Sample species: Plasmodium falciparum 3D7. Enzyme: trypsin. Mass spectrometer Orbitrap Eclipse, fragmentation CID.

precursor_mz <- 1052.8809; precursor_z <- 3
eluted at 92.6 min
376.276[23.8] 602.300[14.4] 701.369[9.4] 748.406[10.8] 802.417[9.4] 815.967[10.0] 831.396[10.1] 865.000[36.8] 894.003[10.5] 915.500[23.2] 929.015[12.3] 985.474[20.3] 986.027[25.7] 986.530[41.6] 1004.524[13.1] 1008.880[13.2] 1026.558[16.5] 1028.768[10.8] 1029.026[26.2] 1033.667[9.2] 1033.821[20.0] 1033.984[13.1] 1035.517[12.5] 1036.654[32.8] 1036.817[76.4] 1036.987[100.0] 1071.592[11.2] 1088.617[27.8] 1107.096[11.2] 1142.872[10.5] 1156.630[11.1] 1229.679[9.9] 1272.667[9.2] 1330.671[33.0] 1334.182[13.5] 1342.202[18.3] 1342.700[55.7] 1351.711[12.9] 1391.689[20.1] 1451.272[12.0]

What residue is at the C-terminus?
K, lysine.

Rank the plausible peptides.
1. [TMT6plex]-ENEVTLVSNDVK[TMT6plex]S[Phospho]DQLVQEDK[TMT6plex] (very strong)

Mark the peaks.
376.276 [y1]; 602.300 [b3]; 701.369 [b4]; 748.406 [y4]; 802.417 [b5]; 865.000 [y11-H3PO4 2+]; 894.003 [b12 2+]; 915.500 [b6]; 986.027 [b14-H3PO4 2+]; 986.530 [b14-H3PO4 2+ 13C]; 1071.592 [y7-NH3]; 1088.617 [y7]; 1272.667 [y9-H3PO4]; 1330.671 [b10]; 1334.182 [y19-NH3 2+]; 1342.202 [b20-H3PO4 2+]; 1342.700 [y19 2+]

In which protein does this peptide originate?
Uncharacterized protein (PF3D7_1467600, A0A144A2Q6), residues 1014 to 1034.

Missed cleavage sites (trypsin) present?
Yes; the enzyme missed 1, after K12.

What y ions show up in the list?
y1, y4, y7 and y19.